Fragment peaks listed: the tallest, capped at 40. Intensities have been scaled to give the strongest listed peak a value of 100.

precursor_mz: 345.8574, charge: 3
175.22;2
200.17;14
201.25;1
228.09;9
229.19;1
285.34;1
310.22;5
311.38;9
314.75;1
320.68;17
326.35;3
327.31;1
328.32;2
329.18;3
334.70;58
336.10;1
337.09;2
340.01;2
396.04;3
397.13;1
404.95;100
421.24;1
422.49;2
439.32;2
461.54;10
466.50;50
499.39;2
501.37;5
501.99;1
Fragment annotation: a2 200.17, b2 228.09, y2 310.22, y6++ 404.95, y3 439.32, y7++ 461.54
First choice: NINRVEYK (98%)
Error: -0.5 ppm
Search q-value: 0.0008
Protein: Large ribosomal subunit protein uL15 (rplO, Q8A495)
Residues: 68-75
Species: Bacteroides thetaiotaomicron
Residues the ladder does not order: N3-V5, Y7-K8

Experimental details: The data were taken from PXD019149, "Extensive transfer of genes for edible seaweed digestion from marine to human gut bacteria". Organism: Bacteroides thetaiotaomicron. The sample: strain: 3731. The digestion used trypsin. Instrument: LTQ Orbitrap Classic (fragmentation by CID). Fragment m/z values are accurate only to about 0.5.